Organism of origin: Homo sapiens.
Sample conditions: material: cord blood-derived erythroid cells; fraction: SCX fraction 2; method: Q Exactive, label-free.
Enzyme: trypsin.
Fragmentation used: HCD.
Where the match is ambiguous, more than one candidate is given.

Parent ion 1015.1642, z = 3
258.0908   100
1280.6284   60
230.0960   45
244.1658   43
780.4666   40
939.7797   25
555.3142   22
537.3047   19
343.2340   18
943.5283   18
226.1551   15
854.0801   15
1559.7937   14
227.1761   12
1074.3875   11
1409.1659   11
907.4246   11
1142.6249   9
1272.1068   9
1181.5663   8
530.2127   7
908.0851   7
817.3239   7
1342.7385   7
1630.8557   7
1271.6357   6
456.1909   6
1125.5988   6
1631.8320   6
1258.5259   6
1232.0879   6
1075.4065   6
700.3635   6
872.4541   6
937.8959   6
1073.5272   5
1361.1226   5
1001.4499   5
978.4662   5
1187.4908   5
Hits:
#1 ILPC[+57.0215]PTSEDTADLAGC[+57.0215]SLQAYPKPDVPK, near certain
PTMs: carbamidomethylation on C4 and carbamidomethylation on C16; Monoisotopic mass: 3042.4678 Da; Share of listed intensity explained: 84%; Bond coverage: 15 of 27; From protein: Hemogen (HEMGN, Q9BXL5); Observed mass: 3042.471 Da
Ions assigned: 244.1658 y2, 343.2340 y3, 555.3142 y5, 780.4666 y7, 943.5283 y8, 1142.6249 y10, 1342.7385 y12, 1559.7937 y14, 872.4541 y16^2+, 1073.5272 y20^2+, 1181.5663 y22^2+, 1232.0879 y23^2+, 1280.6284 y24^2+, 907.4246 y25^3+, 1409.1659 y26^2+, 939.7797 y26^3+, 227.1761 b2, 226.1551 y2-H2O, 537.3047 y5-H2O, 1125.5988 y10-NH3, 1272.1068 y24-NH3^2+, 230.0960 int(PC[+57.0215]-CO), 258.0908 int(PC[+57.0215]), 456.1909 int(PC[+57.0215]PT), 530.2127 int(PTSED)